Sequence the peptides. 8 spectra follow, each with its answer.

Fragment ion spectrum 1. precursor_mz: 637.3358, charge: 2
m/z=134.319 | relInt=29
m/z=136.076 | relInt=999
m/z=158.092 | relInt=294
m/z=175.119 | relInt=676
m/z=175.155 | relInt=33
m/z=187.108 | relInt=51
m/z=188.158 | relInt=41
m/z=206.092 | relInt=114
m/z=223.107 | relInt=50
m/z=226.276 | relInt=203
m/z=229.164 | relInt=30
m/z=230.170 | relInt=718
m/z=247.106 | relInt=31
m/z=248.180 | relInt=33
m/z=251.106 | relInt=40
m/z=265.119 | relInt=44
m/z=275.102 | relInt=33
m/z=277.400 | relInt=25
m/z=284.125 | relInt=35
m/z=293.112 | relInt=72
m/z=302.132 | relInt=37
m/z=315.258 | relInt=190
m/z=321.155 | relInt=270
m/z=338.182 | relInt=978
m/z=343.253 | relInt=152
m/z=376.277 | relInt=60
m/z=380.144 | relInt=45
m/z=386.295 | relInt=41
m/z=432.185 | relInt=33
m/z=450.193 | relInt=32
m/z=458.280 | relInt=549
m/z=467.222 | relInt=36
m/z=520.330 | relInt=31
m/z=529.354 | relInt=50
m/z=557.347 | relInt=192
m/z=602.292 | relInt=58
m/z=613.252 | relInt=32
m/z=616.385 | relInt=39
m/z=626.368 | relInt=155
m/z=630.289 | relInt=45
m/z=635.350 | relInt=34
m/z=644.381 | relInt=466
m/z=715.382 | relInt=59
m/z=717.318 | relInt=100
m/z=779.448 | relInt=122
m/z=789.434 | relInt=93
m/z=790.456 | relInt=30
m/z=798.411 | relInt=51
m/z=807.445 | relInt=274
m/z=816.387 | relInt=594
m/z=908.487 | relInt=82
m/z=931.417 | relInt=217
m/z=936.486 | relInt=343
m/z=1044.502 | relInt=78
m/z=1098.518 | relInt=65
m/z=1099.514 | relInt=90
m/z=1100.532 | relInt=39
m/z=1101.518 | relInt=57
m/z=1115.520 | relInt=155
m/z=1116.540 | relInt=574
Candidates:
* (tmt)-IDVSYEYR (secure)
Cleavages seen: 7 of 7 | Source protein: Raftlin (RFTN1, Q14699) | Residues: 32-39
Assigned peaks: 175.119: y1 | 338.182: y2 | 467.222: y3 | 630.289: y4 | 717.318: y5 | 816.387: y6 | 931.417: y7 | 343.253: b1 | 458.280: b2 | 557.347: b3 | 644.381: b4 | 807.445: b5 | 936.486: b6 | 158.092: y1-NH3 | 321.155: y2-NH3 | 450.193: y3-NH3 | 626.368: b4-H2O | 789.434: b5-H2O | 315.258: a1 | 529.354: a3 | 616.385: a4 | 779.448: a5 | 908.487: a6 | 187.108: internal VS | 265.119: internal YE-CO | 275.102: internal YE-H2O | 284.125: internal DVS-H2O | 293.112: internal YE | 302.132: internal DVS | 380.144: internal SYE | 136.076: immonium Y | 230.170: whole tag

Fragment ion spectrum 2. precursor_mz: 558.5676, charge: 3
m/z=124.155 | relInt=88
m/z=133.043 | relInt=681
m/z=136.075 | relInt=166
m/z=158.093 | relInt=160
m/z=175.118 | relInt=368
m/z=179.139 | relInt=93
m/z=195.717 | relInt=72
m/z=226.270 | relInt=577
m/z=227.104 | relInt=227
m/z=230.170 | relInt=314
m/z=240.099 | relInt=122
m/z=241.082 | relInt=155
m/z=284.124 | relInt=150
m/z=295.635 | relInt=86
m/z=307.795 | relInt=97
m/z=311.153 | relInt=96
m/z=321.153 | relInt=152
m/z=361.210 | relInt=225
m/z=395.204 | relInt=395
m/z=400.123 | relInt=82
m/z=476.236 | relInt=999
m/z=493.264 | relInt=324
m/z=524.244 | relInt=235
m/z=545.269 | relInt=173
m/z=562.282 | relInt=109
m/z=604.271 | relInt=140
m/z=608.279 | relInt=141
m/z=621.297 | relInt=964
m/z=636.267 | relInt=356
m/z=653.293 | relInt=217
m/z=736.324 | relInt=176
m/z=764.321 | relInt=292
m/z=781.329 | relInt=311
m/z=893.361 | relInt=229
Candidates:
* (tmt)-MDC(cam)QEC(cam)PEGYR (secure)
Cleavages seen: 9 of 10 | Source protein: Filamin-A (FLNA, P21333) | Residues: 2474-2484
Assigned peaks: 175.118: y1 | 395.204: y3 | 524.244: y4 | 621.297: y5 | 311.153: y5++ | 781.329: y6 | 361.210: b1 | 476.236: b2 | 636.267: b3 | 764.321: b4 | 893.361: b5 | 158.093: y1-NH3 | 321.153: y2-NH3 | 604.271: y5-NH3 | 608.279: a3 | 227.104: internal PE | 284.124: internal PEG | 133.043: immonium C(cam) | 136.075: immonium Y | 230.170: whole tag

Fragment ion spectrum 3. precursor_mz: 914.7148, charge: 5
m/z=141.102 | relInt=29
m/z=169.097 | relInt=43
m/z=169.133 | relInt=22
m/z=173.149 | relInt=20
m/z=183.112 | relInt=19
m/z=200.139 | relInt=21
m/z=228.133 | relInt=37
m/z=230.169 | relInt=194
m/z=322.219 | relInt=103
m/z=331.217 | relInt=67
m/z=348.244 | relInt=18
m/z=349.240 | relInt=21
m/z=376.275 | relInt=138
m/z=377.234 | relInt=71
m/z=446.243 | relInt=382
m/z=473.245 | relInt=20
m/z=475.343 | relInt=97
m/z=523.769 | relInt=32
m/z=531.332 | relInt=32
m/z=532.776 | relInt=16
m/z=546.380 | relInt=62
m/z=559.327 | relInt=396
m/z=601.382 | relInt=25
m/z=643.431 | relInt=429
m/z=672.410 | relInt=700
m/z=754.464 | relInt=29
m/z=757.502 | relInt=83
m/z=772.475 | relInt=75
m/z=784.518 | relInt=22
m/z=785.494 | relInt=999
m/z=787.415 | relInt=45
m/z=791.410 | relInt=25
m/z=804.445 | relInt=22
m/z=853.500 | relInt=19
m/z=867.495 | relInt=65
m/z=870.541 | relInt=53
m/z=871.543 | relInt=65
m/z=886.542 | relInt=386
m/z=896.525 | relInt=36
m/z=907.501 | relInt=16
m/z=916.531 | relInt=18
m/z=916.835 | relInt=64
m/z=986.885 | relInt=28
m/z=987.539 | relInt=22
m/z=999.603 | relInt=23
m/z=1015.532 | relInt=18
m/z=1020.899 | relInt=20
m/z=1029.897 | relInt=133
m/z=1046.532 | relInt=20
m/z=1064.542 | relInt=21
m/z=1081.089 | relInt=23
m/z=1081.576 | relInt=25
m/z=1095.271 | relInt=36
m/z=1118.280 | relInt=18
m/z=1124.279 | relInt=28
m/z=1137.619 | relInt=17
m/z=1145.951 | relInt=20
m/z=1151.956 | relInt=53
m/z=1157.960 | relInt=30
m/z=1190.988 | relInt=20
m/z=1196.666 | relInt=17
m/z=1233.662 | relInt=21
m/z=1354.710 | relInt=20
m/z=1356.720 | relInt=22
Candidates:
* (tmt)-FPSTETATLAQK(tmt)PSQDTEK(tmt)PLEPVSTVQVEPAVK(tmt) (secure)
Cleavages seen: 18 of 33 | Source protein: Protein PRRC2C (PRRC2C, Q9Y520) | Residues: 1087-1120
Assigned peaks: 376.275: y1 | 475.343: y2 | 546.380: y3 | 643.431: y4 | 322.219: y4++ | 772.475: y5 | 871.543: y6 | 999.603: y7 | 377.234: b1 | 791.410: b5 | 1064.542: b8 | 867.495: b12++ | 1081.089: b16++ | 916.835: b19+++ | 986.885: b21+++ | 1029.897: b22+++ | 1095.271: b24+++ | 1124.279: b25+++ | 1157.960: b26+++ | 1190.988: b27+++ | 1233.662: b28+++ | 754.464: y5-H2O | 1046.532: b8-H2O | 907.501: b13-NH3++ | 349.240: a1 | 230.169: whole tag

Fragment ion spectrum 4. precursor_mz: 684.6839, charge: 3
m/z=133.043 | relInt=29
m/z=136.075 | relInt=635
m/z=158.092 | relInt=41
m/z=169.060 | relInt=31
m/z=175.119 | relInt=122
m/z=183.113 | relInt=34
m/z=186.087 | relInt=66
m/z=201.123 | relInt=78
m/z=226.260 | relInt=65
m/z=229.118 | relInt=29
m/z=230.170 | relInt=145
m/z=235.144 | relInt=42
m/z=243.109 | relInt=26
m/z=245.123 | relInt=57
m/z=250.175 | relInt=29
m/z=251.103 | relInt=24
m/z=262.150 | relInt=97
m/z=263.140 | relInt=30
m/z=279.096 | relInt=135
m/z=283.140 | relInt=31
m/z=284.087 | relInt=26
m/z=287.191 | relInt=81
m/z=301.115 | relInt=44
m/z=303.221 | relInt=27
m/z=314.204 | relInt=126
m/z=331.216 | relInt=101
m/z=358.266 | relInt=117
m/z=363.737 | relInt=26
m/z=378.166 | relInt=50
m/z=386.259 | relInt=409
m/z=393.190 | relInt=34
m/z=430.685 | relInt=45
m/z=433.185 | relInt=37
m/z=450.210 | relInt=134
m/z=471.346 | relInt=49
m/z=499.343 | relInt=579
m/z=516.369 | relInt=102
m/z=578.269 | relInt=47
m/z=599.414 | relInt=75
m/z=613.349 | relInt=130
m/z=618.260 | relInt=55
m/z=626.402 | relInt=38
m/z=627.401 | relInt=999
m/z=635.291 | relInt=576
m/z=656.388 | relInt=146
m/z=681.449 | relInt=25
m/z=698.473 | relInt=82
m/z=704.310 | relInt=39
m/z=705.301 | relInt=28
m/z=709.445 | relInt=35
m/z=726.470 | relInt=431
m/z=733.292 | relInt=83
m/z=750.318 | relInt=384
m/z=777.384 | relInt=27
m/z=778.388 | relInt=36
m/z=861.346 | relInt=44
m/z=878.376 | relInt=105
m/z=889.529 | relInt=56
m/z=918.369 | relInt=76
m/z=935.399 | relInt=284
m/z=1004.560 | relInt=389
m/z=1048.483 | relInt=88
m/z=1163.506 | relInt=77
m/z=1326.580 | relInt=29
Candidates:
* (tmt)-GVIQVYDLGQDGQGMSR (secure)
Cleavages seen: 16 of 16 | Source protein: Nuclear pore complex protein Nup155 (NUP155, O75694) | Residues: 298-314
Assigned peaks: 175.119: y1 | 262.150: y2 | 393.190: y3 | 450.210: y4 | 578.269: y5 | 635.291: y6 | 750.318: y7 | 878.376: y8 | 935.399: y9 | 1048.483: y10 | 1163.506: y11 | 1326.580: y12 | 287.191: b1 | 386.259: b2 | 499.343: b3 | 627.401: b4 | 726.470: b5 | 889.529: b6 | 1004.560: b7 | 158.092: y1-NH3 | 245.123: y2-NH3 | 433.185: y4-NH3 | 618.260: y6-NH3 | 733.292: y7-NH3 | 861.346: y8-NH3 | 430.685: y8-H2O++ | 918.369: y9-NH3 | 709.445: b5-NH3 | 358.266: a2 | 471.346: a3 | 698.473: a5 | 186.087: internal GQ | 201.123: internal DL-CO | 229.118: internal DL | 235.144: internal VY-CO | 243.109: internal GQG | 251.103: internal YD-CO | 263.140: internal VY | 279.096: internal YD | 301.115: internal GQD | 378.166: internal VYD | 136.075: immonium Y | 230.170: whole tag

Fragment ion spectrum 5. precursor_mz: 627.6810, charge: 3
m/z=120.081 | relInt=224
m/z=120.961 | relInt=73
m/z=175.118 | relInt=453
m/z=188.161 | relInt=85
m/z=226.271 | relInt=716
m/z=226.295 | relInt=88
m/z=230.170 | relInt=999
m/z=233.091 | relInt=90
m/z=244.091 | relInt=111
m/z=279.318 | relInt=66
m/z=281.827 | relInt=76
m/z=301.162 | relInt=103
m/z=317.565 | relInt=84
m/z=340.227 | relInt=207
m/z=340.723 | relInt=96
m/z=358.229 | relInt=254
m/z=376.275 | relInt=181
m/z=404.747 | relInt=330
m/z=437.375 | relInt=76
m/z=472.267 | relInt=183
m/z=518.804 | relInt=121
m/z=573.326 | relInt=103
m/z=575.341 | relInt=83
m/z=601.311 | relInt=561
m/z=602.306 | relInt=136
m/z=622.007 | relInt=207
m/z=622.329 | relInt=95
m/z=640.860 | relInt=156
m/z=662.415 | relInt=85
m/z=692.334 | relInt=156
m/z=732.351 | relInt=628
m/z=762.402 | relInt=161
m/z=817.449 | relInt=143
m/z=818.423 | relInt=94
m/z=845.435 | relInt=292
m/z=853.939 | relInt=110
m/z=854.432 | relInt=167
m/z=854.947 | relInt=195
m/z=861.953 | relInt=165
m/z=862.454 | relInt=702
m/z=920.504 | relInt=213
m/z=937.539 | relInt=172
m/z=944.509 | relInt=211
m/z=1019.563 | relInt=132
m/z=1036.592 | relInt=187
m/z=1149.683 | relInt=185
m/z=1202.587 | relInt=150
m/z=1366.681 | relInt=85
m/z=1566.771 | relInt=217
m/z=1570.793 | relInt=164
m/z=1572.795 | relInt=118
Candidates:
* (tmt)-QNEMIVEEFK(tmt)R (secure)
Cleavages seen: 9 of 10 | Source protein: Uveal autoantigen with coiled-coil domains and ankyrin repeats (UACA, Q9BZF9) | Residues: 569-579
Assigned peaks: 175.118: y1 | 340.227: y3++ | 404.747: y4++ | 937.539: y5 | 1036.592: y6 | 518.804: y6++ | 1149.683: y7 | 575.341: y7++ | 640.860: y8++ | 762.402: y10++ | 358.229: b1 | 472.267: b2 | 601.311: b3 | 732.351: b4 | 845.435: b5 | 944.509: b6 | 1202.587: b8 | 662.415: y3-NH3 | 920.504: y5-NH3 | 1019.563: y6-NH3 | 573.326: a3 | 622.007: precursor-NH3+++ | 244.091: internal NE | 120.081: immonium F | 230.170: whole tag

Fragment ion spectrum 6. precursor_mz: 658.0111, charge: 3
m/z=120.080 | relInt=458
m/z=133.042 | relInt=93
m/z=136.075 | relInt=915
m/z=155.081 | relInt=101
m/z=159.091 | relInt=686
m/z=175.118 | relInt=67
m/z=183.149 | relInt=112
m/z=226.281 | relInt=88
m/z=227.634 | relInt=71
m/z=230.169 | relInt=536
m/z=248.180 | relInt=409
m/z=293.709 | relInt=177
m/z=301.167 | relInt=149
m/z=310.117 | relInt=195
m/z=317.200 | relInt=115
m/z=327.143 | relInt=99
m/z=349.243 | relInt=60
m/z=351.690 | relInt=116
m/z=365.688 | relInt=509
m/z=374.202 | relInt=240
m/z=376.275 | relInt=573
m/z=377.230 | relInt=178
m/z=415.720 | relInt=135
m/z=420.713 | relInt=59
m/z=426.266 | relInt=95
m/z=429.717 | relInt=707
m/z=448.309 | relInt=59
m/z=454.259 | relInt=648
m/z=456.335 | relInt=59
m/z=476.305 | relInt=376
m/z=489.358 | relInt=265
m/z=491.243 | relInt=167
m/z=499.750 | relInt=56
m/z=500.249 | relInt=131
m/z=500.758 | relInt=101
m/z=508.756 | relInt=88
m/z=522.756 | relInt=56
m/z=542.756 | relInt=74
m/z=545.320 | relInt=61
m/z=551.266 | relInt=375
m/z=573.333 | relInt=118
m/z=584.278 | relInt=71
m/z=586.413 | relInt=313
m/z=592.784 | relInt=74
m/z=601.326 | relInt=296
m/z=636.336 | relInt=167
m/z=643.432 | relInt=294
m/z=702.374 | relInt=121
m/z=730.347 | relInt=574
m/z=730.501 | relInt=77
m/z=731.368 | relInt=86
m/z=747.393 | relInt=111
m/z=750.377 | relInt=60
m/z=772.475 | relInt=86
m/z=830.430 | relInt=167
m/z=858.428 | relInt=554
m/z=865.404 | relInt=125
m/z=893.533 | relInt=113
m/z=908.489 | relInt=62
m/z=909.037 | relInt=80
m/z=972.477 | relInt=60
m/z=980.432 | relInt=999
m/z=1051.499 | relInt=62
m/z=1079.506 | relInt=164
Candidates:
* (tmt)-FVC(cam)NDDVYSGPLK(tmt) (secure)
Cleavages seen: 10 of 12 | Source protein: Cation-independent mannose-6-phosphate receptor (IGF2R, P11717) | Residues: 1040-1052
Assigned peaks: 376.275: y1 | 489.358: y2 | 586.413: y3 | 293.709: y3++ | 643.432: y4 | 893.533: y6 | 476.305: b2 | 636.336: b3 | 750.377: b4 | 865.404: b5 | 980.432: b6 | 1079.506: b7 | 349.243: a1 | 448.309: a2 | 1051.499: a7 | 120.080: immonium F | 133.042: immonium C(cam) | 136.075: immonium Y | 230.169: whole tag

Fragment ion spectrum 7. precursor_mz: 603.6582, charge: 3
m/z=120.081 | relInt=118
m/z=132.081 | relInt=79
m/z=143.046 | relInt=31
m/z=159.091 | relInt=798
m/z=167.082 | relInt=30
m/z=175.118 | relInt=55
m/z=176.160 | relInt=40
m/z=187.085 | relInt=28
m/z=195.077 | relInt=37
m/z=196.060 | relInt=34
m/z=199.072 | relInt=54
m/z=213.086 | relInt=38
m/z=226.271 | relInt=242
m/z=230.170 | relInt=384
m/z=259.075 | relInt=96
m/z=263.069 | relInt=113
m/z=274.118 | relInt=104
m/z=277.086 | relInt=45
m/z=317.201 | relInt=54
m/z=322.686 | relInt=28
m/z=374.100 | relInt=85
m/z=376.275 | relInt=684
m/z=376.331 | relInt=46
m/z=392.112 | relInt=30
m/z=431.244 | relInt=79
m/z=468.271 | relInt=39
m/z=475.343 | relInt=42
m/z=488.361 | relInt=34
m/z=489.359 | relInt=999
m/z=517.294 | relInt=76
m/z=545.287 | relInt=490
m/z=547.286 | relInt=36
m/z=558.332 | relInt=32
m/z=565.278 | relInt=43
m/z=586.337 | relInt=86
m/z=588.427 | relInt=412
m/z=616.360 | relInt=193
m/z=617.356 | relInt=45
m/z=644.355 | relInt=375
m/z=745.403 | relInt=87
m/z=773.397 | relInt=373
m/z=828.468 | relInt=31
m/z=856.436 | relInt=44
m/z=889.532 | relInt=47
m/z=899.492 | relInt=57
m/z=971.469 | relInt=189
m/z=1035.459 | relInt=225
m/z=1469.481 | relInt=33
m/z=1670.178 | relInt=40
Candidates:
* (tmt)-SNNVEM(ox)DWVLK(tmt) (secure)
Cleavages seen: 10 of 10 | Source protein: Heterogeneous nuclear ribonucleoprotein H (HNRNPH1, P31943) | Residues: 88-98
Assigned peaks: 376.275: y1 | 489.359: y2 | 588.427: y3 | 889.532: y5 | 317.201: b1 | 431.244: b2 | 545.287: b3 | 644.355: b4 | 773.397: b5 | 1035.459: b7 | 856.436: b6-CH4SO | 517.294: a3 | 616.360: a4 | 745.403: a5 | 259.075: internal EM(ox)-H2O | 263.069: internal M(ox)D | 277.086: internal EM(ox) | 374.100: internal EM(ox)D-H2O | 392.112: internal EM(ox)D | 159.091: immonium W | 230.170: whole tag

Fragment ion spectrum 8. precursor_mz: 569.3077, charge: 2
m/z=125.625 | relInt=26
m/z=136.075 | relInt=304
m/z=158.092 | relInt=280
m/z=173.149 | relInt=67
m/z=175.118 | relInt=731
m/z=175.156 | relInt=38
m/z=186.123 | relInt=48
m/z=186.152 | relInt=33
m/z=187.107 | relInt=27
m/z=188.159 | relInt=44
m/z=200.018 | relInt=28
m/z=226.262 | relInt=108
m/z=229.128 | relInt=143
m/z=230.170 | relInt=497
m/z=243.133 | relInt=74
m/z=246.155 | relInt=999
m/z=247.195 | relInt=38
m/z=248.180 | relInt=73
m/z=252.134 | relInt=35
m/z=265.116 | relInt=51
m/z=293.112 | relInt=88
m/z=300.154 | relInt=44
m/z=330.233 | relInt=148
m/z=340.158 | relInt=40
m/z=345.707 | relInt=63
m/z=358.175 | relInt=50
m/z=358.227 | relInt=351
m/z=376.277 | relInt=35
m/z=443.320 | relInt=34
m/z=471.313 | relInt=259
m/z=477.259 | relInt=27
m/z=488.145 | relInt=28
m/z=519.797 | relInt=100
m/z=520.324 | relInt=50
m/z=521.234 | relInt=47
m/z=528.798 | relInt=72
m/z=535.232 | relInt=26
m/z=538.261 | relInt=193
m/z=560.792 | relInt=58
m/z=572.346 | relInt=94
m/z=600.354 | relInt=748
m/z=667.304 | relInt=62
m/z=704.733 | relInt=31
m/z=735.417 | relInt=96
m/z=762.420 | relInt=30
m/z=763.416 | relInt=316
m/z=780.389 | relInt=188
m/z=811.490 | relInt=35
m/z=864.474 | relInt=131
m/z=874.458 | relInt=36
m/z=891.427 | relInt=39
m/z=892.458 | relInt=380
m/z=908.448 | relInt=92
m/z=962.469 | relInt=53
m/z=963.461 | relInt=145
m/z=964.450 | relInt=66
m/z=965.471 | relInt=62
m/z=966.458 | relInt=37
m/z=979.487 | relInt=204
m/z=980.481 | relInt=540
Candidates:
* (tmt)-QLEYEAR (secure)
Cleavages seen: 6 of 6 | Source protein: Adenomatous polyposis coli protein (APC, P25054) | Residues: 188-194
Assigned peaks: 175.118: y1 | 246.155: y2 | 538.261: y4 | 667.304: y5 | 780.389: y6 | 358.227: b1 | 471.313: b2 | 600.354: b3 | 763.416: b4 | 892.458: b5 | 158.092: y1-NH3 | 229.128: y2-NH3 | 358.175: y3-NH3 | 521.234: y4-NH3 | 330.233: a1 | 443.320: a2 | 735.417: a4 | 560.792: precursor-NH3++ | 243.133: internal LE | 265.116: internal EY-CO | 293.112: internal EY | 136.075: immonium Y | 230.170: whole tag

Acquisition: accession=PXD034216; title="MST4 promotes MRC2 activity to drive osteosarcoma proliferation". The specimen is from Homo sapiens. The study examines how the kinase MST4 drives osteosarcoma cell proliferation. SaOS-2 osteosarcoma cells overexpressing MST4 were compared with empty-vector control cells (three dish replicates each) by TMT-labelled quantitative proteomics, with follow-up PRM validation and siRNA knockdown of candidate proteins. Sample conditions: strain: SaOS-2; material: osteosarcoma cells; tmt mix: MST4 overexpression and empty vector control, three replicates each. Proteolytic enzyme: trypsin. The instrument in this experiment was Orbitrap Fusion; ions were fragmented by HCD.